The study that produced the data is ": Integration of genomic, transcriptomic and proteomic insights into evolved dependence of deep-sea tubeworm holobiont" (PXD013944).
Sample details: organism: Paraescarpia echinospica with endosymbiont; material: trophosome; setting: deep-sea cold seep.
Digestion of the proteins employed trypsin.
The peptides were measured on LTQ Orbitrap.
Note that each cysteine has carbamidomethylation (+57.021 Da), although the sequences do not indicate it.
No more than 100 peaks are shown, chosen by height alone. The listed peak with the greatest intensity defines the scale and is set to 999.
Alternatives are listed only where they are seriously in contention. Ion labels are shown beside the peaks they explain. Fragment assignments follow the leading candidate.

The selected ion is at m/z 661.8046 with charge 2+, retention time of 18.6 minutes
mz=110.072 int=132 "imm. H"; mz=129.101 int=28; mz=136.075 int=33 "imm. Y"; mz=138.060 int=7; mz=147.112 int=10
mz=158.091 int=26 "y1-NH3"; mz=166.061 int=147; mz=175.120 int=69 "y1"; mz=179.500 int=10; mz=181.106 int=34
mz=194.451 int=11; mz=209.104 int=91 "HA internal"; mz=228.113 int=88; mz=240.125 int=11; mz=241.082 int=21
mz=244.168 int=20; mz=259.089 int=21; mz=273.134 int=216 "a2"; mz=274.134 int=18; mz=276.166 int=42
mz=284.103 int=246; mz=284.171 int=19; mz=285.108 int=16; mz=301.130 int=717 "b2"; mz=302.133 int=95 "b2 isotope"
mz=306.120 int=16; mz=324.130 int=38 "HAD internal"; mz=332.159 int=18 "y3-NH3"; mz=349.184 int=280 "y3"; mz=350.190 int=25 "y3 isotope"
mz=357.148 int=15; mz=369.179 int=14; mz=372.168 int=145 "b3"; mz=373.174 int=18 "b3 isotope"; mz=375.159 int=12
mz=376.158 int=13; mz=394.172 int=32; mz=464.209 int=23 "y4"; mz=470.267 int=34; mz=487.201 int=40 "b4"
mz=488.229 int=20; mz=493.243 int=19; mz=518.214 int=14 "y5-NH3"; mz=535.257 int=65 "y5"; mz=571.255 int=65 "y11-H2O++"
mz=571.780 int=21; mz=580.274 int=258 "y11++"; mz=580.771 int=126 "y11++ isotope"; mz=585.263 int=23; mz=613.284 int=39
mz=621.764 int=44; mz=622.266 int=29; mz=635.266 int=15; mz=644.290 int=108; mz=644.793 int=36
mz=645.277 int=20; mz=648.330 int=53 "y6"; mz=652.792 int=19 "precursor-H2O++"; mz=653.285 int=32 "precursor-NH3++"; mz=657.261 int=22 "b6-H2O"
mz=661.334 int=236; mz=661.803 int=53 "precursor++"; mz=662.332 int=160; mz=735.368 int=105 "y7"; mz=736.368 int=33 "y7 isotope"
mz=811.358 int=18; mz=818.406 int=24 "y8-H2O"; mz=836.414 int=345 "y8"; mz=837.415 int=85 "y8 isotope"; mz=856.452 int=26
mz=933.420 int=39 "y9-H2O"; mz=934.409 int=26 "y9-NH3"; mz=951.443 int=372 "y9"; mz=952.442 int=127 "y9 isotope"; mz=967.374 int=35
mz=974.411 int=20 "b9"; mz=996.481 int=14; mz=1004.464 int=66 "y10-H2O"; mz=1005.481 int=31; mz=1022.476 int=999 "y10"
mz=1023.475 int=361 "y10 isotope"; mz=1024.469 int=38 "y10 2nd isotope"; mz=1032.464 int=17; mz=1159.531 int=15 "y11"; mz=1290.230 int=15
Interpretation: YHADTSIADSSR - very high
Molecular formula: C54H83N17O22
Mass error: +3.6 ppm
Intensity explained: 75%
Observed mass: 1321.595 Da